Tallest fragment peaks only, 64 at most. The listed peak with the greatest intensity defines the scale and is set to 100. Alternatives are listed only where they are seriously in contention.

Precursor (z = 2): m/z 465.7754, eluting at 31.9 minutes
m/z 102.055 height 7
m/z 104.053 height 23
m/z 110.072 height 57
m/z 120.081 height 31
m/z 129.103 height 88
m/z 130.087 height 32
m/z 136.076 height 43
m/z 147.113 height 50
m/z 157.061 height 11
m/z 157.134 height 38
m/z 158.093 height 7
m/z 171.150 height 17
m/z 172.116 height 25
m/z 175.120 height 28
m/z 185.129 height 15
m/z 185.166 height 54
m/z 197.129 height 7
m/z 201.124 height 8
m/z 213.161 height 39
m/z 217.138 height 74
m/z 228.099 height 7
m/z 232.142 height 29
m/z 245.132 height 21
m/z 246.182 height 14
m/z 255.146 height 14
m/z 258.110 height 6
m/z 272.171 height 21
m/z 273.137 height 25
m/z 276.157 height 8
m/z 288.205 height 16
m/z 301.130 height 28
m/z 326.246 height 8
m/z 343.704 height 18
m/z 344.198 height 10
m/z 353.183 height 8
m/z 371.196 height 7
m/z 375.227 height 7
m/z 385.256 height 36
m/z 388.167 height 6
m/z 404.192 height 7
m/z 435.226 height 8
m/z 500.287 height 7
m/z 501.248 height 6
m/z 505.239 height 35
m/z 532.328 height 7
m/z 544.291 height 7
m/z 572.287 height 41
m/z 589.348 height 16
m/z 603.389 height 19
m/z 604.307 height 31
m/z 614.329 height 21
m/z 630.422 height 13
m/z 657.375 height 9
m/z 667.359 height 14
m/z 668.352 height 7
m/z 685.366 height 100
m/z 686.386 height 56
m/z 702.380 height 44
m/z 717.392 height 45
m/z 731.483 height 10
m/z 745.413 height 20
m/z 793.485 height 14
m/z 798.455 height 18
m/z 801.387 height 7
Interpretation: HYSIALVK 99%
PTMs: none
Elemental formula: C44H71N11O11
Precursor mass error: +3.0 ppm
Intensity explained: 37%
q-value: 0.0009
Observed mass: 929.536 Da
Order not shown by the fragments: none
Fragment ions: 685.366 (b6), 129.103 (y1-H2O), 110.072 (H immonium), 147.113 (y1), 136.076 (Y immonium), 572.287 (b5), 130.087 (y1-NH3), 301.130 (b2), 273.137 (a2), 793.485 (y7), 246.182 (y2), 667.359 (b6-H2O), 630.422 (y6), 657.375 (a6), 435.226 (internal YSIA), 544.291 (a5), 388.167 (b3), 501.248 (b4)

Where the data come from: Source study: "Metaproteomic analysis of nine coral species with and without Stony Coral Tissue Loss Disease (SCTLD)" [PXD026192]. Sample conditions: organism: Pseudodiploria clivosa; material: coral nubbin (tissue with skeleton). The protease here was trypsin. Mass spectrometer used: Orbitrap Fusion Lumos.